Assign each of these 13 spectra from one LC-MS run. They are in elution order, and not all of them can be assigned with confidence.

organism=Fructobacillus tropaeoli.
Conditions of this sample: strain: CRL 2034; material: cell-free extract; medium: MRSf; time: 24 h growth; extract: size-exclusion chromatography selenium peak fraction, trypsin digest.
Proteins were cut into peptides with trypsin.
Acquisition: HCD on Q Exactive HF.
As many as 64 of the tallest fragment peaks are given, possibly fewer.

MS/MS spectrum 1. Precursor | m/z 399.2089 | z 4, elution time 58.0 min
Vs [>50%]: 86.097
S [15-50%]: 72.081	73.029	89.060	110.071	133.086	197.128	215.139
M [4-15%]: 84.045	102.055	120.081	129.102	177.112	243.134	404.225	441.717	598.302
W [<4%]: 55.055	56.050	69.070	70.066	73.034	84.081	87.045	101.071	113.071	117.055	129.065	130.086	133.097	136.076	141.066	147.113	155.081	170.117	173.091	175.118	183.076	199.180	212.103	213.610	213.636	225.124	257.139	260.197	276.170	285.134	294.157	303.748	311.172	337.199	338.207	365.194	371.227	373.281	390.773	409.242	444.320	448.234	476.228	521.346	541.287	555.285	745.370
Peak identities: 175.118 y1 +R; 276.170 y2 +T; 404.225 y3 +Q; 541.287 y4 +H; 598.302 y5 +G; 745.370 y6 +F; 441.717 y7(2+) +H; 555.285 y10(2+) +AGV; 243.134 b2 +EL; 225.124 b2-H2O; 338.207 b3-H2O; 102.055 a1; 215.139 a2; 129.065 AG internal; 257.139 HF-CO internal; 285.134 HF internal; 294.157 GVH internal; 365.194 AGVH internal; 72.081 imm. V; 84.045 imm. E-H2O; 86.097 imm. L/I; 101.071 imm. Q; 110.071 imm. H; 120.081 imm. F
Candidates:
  ELLEAGVHFGHQTR - 99%
Modified residues: none; Formula: C70H108N22O21; Monoisotopic mass: 1592.8059 Da; Precursor mass error: +0.3 ppm; Intensity explained: 58%; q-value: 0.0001; Protein: Small ribosomal subunit protein uS2 (rpsB, A0A3F3H1K1); Protein positions: 8-21; Stretches of unproven order: E1-L2, L3-E4, A5-V7

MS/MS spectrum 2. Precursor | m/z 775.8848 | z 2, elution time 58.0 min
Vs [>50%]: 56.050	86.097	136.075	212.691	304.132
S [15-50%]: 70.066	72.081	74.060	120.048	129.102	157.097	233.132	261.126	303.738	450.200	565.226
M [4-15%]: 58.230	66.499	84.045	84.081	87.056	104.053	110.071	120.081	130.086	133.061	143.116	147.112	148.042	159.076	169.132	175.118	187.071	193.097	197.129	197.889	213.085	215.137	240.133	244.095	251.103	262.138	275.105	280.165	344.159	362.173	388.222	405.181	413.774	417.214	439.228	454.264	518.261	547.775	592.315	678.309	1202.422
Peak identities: 147.112 y1 +K; 262.138 y2 +D; 450.200 y4 +GM; 565.226 y5 +D; 678.309 y6 +L; 157.097 b2 +GV; 304.132 b3 +M[+15.9949]; 417.214 b4 +L; 518.261 b5 +T; 130.086 y1-NH3; 240.133 b3-CH4SO; 454.264 b5-CH4SO; 129.102 a2; 344.159 M[+15.9949]LT-H2O internal; 362.173 M[+15.9949]LT internal; 72.081 imm. V; 74.060 imm. T; 84.081 imm. K-NH3; 86.097 imm. L/I; 104.053 imm. M
Candidates:
  GVM[+15.9949]LTGGGALLDGMDK - 99%
Modified residues: oxidation on M3; Formula: C64H111N17O23S2; Monoisotopic mass: 1549.7480 Da; Precursor mass error: +4.5 ppm; Intensity explained: 45%; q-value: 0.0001; Protein: Cell shape-determining protein MreB (mreB, A0A3F3H0Y8); Protein positions: 277-292; Stretches of unproven order: G1-V2, G6-L10, G13-M14

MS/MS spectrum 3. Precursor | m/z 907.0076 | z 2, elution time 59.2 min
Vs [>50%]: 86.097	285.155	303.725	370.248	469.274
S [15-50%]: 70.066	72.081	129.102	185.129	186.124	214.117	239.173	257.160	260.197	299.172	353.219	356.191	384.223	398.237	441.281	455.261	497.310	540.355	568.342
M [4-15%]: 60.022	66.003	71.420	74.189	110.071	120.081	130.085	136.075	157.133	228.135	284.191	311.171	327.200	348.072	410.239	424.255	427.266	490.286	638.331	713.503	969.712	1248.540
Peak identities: 260.197 y2 +LK; 490.286 y4 +TE; 185.129 b2 +LA; 299.172 b4 +GG; 398.237 b5 +V; 469.274 b6 +A; 568.342 b7 +V; 129.102 y1-H2O; 130.085 y1-NH3; 157.133 a2; 441.281 a6; 214.117 GGV internal; 228.135 GVA internal; 285.155 AGGV internal; 327.200 VIN internal; 384.223 INVG internal; 72.081 imm. V; 86.097 imm. L/I
Candidates:
  LAGGVAVINVGAATETELK - 90%
Modified residues: none; Formula: C79H137N21O27; Monoisotopic mass: 1811.9993 Da; Precursor mass error: +0.8 ppm; Intensity explained: 51%; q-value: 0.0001; Protein: Chaperonin GroEL (groEL, A0A3F3GZF0); Protein positions: 370-388; Stretches of unproven order: L1-A2, I8-E15, T16-E17, L18-K19

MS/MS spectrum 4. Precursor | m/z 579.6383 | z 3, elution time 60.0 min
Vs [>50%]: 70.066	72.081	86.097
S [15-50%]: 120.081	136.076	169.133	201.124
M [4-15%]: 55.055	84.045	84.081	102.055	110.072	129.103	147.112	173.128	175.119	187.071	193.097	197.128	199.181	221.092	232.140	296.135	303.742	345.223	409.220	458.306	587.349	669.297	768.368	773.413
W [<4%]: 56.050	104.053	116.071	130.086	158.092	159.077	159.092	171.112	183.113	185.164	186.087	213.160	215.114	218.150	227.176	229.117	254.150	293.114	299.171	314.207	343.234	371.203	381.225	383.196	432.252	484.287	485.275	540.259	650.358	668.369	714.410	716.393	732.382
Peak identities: 175.119 y1 +R; 232.140 y2 +G; 345.223 y3 +I; 458.306 y4 +L; 587.349 y5 +E; 716.393 y6 +E; 773.413 y7 +G; 485.275 y9(2+) +PV; 159.077 b2 +TG; 296.135 b3 +H; 409.220 b4 +I; 540.259 b5 +M; 669.297 b6 +E; 768.368 b7 +V; 158.092 y1-NH3; 215.114 y2-NH3; 381.225 a4; 169.133 VP-CO internal; 171.112 IG internal; 187.071 GE internal; 197.128 VP internal; 199.181 LI-CO internal; 201.124 EV-CO internal; 227.176 LI internal; 229.117 EV internal; 254.150 PVG internal; 70.066 imm. P; 72.081 imm. V; 84.045 imm. E-H2O; 86.097 imm. L/I; 102.055 imm. E; 104.053 imm. M; 110.072 imm. H
Candidates:
  TGHIMEVPVGEELIGR - 99%
Modified residues: none; Formula: C75H125N21O24S; Monoisotopic mass: 1735.8927 Da; Precursor mass error: +0.2 ppm; Intensity explained: 72%; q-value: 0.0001; Protein: ATP synthase subunit alpha (atpA, A0A3F3HG85); Protein positions: 91-106; Stretches of unproven order: T1-G2, P8-V9

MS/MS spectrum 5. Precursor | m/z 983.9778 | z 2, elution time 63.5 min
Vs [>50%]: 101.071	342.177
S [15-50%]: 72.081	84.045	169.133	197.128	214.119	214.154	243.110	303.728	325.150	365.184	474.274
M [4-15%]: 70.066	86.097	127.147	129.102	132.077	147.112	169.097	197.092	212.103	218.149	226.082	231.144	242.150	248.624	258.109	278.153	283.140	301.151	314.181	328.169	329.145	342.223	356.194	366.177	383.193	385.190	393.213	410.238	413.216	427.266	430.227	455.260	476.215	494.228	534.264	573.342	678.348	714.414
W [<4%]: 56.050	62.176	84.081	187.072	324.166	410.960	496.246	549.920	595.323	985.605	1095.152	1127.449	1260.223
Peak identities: 147.112 y1 +K; 218.149 y2 +A; 365.184 y3 +M[+15.9949]; 494.228 y4 +E; 678.348 y6 +AI; 214.119 b2 +VN; 342.177 b3 +Q; 455.260 b4 +I; 129.102 y1-H2O; 430.227 y4-CH4SO; 476.215 y4-H2O; 197.092 b2-NH3; 324.166 b3-H2O; 325.150 b3-NH3; 595.323 b6-H2O; 314.181 a3; 427.266 a4; 356.194 NQI internal; 413.216 NQIG internal; 72.081 imm. V; 84.045 imm. E-H2O; 84.081 imm. K-NH3; 86.097 imm. L/I; 101.071 imm. Q
Candidates:
  VNQIGTLSETMDAIEM[+15.9949]AK - 90%
Modified residues: oxidation on M16; Formula: C81H139N21O31S2; Monoisotopic mass: 1965.9387 Da; Precursor mass error: +1.2 ppm; Intensity explained: 55%; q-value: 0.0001; Protein: Enolase (eno, A0A3F3HFR4); Protein positions: 342-359; Stretches of unproven order: V1-N2, G5-D12, A13-I14

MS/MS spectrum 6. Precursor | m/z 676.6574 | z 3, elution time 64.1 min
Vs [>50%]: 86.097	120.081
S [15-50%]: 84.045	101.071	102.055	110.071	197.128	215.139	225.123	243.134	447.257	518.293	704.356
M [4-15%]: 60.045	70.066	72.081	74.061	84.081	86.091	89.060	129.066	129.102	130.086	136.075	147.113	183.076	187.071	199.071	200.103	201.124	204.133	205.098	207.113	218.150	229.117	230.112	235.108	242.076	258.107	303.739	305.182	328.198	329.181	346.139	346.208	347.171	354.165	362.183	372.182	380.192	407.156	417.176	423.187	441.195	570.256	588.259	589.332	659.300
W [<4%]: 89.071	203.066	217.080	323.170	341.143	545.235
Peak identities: 147.113 y1 +K; 74.061 y1(2+); 218.150 y2 +A; 346.208 y3 +Q; 447.257 y4 +T; 518.293 y5 +A; 589.332 y6 +A; 704.356 y7 +D; 243.134 b2 +EL; 372.182 b3 +E; 129.102 y1-H2O; 130.086 y1-NH3; 201.124 y2-NH3; 328.198 y3-H2O; 329.181 y3-NH3; 225.123 b2-H2O; 354.165 b3-H2O; 441.195 b4-H2O; 588.259 b5-H2O; 659.300 b6-H2O; 102.055 a1; 215.139 a2; 187.071 DA internal; 199.071 ES-H2O internal; 200.103 AQ internal; 203.066 SD internal; 205.098 FG internal; 207.113 SF-CO internal; 217.080 ES internal; 229.117 DL internal; 230.112 TQ internal; 235.108 SF internal; 258.107 DAA internal; 347.171 FAQ internal; 407.156 FGSD internal; 60.045 imm. S; 84.045 imm. E-H2O; 84.081 imm. K-NH3; 86.097 imm. L/I; 101.071 imm. Q; 120.081 imm. F
Candidates:
  ELESFAQFGSDLDAATQAK - 99%
Modified residues: none; Formula: C88H134N22O33; Monoisotopic mass: 2026.9484 Da; Precursor mass error: +1.0 ppm; Intensity explained: 74%; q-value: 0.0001; Protein: ATP synthase subunit alpha (atpA, A0A3F3HG85); Protein positions: 391-409; Stretches of unproven order: E1-L2, S4-L12

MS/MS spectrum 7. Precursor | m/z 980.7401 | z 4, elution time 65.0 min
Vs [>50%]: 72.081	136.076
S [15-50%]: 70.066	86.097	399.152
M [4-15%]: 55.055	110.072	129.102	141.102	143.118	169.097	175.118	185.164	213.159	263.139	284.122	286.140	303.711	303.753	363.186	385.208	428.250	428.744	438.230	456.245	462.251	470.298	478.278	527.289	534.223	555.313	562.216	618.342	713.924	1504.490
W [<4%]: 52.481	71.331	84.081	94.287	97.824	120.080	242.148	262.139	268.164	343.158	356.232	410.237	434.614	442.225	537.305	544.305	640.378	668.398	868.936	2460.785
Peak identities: 175.118 y1 +R; 544.305 b6; 428.744 b9(2+) +IQA; 478.278 b10(2+) +V; 169.097 b2-NH3; 242.148 IQ internal; 263.139 VY internal; 268.164 VPA internal; 284.122 PAD internal; 438.230 PAPAT internal; 70.066 imm. P; 72.081 imm. V; 84.081 imm. K-NH3; 86.097 imm. L/I; 110.072 imm. H; 120.080 imm. F; 136.076 imm. Y
Candidates:
  KGAVTSIQAVYVPADDYTDPAPATTFAHLDATTNLER - 60%

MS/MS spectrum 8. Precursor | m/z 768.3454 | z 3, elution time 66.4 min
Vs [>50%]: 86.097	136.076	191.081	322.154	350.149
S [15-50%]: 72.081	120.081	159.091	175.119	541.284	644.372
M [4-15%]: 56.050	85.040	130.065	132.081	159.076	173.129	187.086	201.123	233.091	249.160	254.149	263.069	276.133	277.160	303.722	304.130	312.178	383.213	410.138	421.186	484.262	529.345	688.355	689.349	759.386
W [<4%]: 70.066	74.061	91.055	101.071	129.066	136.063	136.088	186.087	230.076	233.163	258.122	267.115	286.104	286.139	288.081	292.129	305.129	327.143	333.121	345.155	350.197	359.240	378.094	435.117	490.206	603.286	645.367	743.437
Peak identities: 175.119 y1 +R; 312.178 y2 +H; 383.213 y3 +A; 484.262 y4 +T; 541.284 y5 +G; 688.355 y6 +F; 759.386 y7 +A; 350.149 b2 +YW; 421.186 b3 +A; 490.206 b4-H2O; 603.286 b5-H2O; 322.154 a2; 159.076 AS internal; 173.129 SL-CO internal; 201.123 SL internal; 230.076 ND internal; 258.122 WA internal; 263.069 DM[+15.9949] internal; 276.133 AFG internal; 286.139 LGD internal; 288.081 GDD internal; 327.143 WAS-H2O internal; 345.155 WAS internal; 378.094 DDM[+15.9949] internal; 410.138 DM[+15.9949]F internal; 435.117 GDDM[+15.9949] internal; 74.061 imm. T; 86.097 imm. L/I; 120.081 imm. F; 136.076 imm. Y; 159.091 imm. W
Candidates:
  YWASLGDDM[+15.9949]FINDAFGTAHR - 90%
Modified residues: oxidation on M9; Formula: C103H143N27O32S; Monoisotopic mass: 2302.0113 Da; Precursor mass error: +1.3 ppm; Intensity explained: 63%; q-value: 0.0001; Protein: Phosphoglycerate kinase (pgk, A0A3F3H4C0); Protein positions: 142-161; Stretches of unproven order: Y1-W2, S4-D13

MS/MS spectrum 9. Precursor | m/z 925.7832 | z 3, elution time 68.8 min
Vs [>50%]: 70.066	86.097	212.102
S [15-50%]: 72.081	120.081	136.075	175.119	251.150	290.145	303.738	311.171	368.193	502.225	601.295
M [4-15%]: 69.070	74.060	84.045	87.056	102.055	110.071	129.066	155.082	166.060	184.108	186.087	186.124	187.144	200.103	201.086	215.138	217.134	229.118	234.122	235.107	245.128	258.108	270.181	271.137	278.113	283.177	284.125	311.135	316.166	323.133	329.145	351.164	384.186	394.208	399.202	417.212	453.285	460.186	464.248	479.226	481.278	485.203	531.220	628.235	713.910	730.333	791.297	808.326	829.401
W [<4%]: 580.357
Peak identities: 175.119 y1 +R; 290.145 y2 +D; 502.225 y4 +PD; 601.295 y5 +V; 730.333 y6 +E; 829.401 y7 +V; 129.066 b2 +AG; 200.103 b3 +A; 329.145 b4 +E; 460.186 b5 +M; 531.220 b6 +A; 808.326 b8 +NY; 485.203 y4-NH3; 311.135 b4-H2O; 628.235 b7-NH3; 791.297 b8-NH3; 184.108 PN-CO internal; 186.087 AN internal; 187.144 TI-CO internal; 201.086 AE internal; 212.102 PN internal; 215.138 TI internal; 217.134 PF-CO internal; 229.118 VE internal; 245.128 PF internal; 258.108 GAE internal; 270.181 VGI internal; 278.113 NY internal; 311.171 PNV internal; 316.166 PFA internal; 368.193 PNVG internal; 417.212 PFAT internal; 479.226 YPFA internal; 481.278 PNVGI internal; 70.066 imm. P; 72.081 imm. V; 74.060 imm. T; 84.045 imm. E-H2O; 86.097 imm. L/I; 87.056 imm. N; 102.055 imm. E; 120.081 imm. F; 136.075 imm. Y
Candidates:
  AGAEMANYPFATIEPNVGIVEVPDDR - 90%
Modified residues: none; Formula: C122H187N31O41S; Monoisotopic mass: 2774.3221 Da; Precursor mass error: +2.0 ppm; Intensity explained: 82%; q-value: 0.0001; Protein: Ribosome-binding ATPase YchF (ychF, A0A3F3H1Q0); Protein positions: 25-50; Stretches of unproven order: A1-G2, N7-Y8, P9-I19, P23-D24

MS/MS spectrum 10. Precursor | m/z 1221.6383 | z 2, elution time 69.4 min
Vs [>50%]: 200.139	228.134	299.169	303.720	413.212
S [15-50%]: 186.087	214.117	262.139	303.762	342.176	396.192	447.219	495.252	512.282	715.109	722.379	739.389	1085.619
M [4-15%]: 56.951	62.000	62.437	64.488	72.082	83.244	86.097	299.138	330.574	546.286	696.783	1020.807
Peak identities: 262.139 y2 +DK; 447.219 y4 +NA; 546.286 y5 +V; 228.134 b2 +NL; 299.169 b3 +A; 413.212 b4 +N; 512.282 b5 +V; 495.252 b5-NH3; 722.379 b7-NH3; 200.139 a2; 186.087 AN internal; 214.117 NV internal; 342.176 NVQ internal; 72.082 imm. V; 86.097 imm. L/I
Candidates:
  NLANVQVMTTNGINVLDVVNADK - 90%
Modified residues: none; Formula: C103H176N30O36S; Monoisotopic mass: 2441.2584 Da; Precursor mass error: +1.5 ppm; Intensity explained: 63%; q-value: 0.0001; Protein: Large ribosomal subunit protein uL4 (rplD, A0A3F3H028); Protein positions: 169-191; Stretches of unproven order: N1-L2, Q6-V18, N20-A21, D22-K23

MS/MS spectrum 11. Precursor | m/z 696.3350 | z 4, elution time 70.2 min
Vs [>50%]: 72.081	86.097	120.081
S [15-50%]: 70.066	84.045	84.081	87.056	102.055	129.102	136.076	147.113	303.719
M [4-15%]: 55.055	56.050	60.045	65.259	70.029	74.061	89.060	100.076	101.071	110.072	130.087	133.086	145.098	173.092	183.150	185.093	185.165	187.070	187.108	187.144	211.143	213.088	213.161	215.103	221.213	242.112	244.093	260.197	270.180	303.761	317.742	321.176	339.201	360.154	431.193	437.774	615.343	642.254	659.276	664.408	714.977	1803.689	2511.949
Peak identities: 147.113 y1 +K; 74.061 y1(2+); 260.197 y2 +I; 187.144 y3(2+) +L; 664.408 y5 +QY; 437.774 y7(2+) +PL; 173.092 b2 +AT; 129.102 y1-H2O; 130.087 y1-NH3; 242.112 b3-H2O; 145.098 a2; 183.150 PL-CO internal; 185.093 PD-CO internal; 187.070 EG internal; 187.108 SV internal; 211.143 PL internal; 213.088 PD internal; 244.093 NE internal; 339.201 PLQ internal; 360.154 PDF internal; 431.193 FAPD internal; 659.276 PDFANN internal; 60.045 imm. S; 70.066 imm. P; 72.081 imm. V; 84.045 imm. E-H2O; 84.081 imm. K-NH3; 86.097 imm. L/I; 87.056 imm. N; 101.071 imm. Q; 102.055 imm. E; 120.081 imm. F; 136.076 imm. Y
Candidates:
  ATSVGDEGGFAPDFANNEEPLQYLIK - 60%

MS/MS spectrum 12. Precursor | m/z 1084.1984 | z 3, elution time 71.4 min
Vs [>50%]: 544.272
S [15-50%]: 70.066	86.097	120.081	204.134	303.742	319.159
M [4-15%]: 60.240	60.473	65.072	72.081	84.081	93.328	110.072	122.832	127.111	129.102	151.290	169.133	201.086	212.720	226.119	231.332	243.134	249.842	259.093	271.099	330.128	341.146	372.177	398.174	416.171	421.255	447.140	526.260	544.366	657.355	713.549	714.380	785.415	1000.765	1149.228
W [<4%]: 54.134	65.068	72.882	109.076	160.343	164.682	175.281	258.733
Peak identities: 204.134 y2 +GK; 319.159 y3 +D; 544.272 y5 +PQ; 657.355 y6 +L; 714.380 y7 +G; 785.415 y8 +A; 421.255 b4; 129.102 y1-H2O; 526.260 y5-H2O; 201.086 EA internal; 226.119 PQ internal; 243.134 EI internal; 259.093 EE internal; 330.128 EEA internal; 341.146 PQD internal; 372.177 EIE internal; 70.066 imm. P; 72.081 imm. V; 84.081 imm. K-NH3; 86.097 imm. L/I; 110.072 imm. H; 120.081 imm. F
Candidates:
  LGIHVASPVFDGASDDEIEEALAEAGLPQDGK - 60%

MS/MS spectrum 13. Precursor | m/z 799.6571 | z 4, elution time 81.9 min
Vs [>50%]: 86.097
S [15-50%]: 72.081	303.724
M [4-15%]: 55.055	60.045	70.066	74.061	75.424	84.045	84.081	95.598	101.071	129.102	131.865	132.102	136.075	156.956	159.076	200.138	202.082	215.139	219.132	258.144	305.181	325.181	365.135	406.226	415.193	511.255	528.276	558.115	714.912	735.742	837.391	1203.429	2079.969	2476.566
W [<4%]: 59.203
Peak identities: 74.061 y1(2+) +K; 305.181 y3 +GT; 406.226 y4 +T; 2079.969 y22; 202.082 b2 +SN; 415.193 b4 +VN; 528.276 b5 +I; 129.102 y1-H2O; 511.255 b5-NH3; 60.045 a1; 159.076 AS internal; 215.139 TL internal; 258.144 GVT internal; 72.081 imm. V; 84.045 imm. Q-NH3; 84.081 imm. K-NH3; 86.097 imm. L/I; 101.071 imm. Q; 136.075 imm. Y
Candidates:
  SNVNIYAQLIDDVAGVTLASASSQSADVTGTK - 60%